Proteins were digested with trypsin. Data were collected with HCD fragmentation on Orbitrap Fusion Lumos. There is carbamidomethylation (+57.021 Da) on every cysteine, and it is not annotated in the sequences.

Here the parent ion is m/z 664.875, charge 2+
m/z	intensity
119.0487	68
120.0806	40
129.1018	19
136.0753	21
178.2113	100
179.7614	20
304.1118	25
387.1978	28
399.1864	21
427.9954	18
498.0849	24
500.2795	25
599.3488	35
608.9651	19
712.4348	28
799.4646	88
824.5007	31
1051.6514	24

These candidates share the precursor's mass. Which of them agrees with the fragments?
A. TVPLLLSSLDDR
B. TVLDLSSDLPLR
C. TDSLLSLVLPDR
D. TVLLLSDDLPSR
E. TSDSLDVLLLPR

Choose C, TDSLLSLVLPDR. b and y ions with a match: 0 for A, 0 for B, 6 for C, 0 for D and 1 for E.

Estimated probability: 0.99
Annotation: 304.1118 b3; 387.1978 y3; 399.1864 b4-18; 500.2795 y4; 599.3488 y5; 712.4348 y6; 799.4646 y7